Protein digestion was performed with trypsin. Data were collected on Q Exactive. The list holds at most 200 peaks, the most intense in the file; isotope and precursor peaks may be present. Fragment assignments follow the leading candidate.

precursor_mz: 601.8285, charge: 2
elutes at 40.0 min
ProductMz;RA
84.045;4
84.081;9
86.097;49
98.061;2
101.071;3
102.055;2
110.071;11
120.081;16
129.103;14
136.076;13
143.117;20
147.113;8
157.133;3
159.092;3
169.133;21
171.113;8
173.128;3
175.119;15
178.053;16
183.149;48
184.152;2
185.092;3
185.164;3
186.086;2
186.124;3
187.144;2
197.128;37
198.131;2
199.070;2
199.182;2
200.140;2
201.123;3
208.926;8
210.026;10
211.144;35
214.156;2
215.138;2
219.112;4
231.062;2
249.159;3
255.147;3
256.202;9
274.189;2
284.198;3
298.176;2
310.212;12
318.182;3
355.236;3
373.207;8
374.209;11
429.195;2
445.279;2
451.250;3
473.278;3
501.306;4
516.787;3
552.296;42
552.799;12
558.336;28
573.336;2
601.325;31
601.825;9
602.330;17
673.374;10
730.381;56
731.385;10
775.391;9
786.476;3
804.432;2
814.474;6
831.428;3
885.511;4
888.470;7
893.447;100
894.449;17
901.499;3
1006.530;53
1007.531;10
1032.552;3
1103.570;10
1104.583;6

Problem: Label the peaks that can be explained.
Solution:
y1 +R 175.119
y2 +V 274.189
y4 +LN 501.306
y5 +G 558.336
y6 +D 673.374
y7 +G 730.381
y8 +Y 893.447
y9 +L 1006.530
y10 +P 1103.570
y10++ 552.296
b2 +VP 197.128
b3 +L 310.212
b4 +Y 473.278
a2 169.133
a4 445.279
p++ 601.825
int(GL-CO) 143.117
int(GL) 171.113
int(PL-CO) 183.149
int(PL) 211.144
int(PLY) 374.209
immonium L/I 86.097
immonium Y 136.076
int(PL-CO) isotope 184.152
b2 isotope 198.131
y10++ isotope 552.799
y7 isotope 731.385
y8 isotope 894.449
y9 isotope 1007.531
y10 isotope 1104.583

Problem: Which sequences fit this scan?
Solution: VPLYGDGLNVR, very strong, 99%

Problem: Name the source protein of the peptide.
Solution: dTDP-glucose 4,6-dehydratase (RAM_05125, A0A9R0NS09), residues 205 to 215.

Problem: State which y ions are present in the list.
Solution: y1, y2, y4, y5, y6, y7, y8, y9 and y10.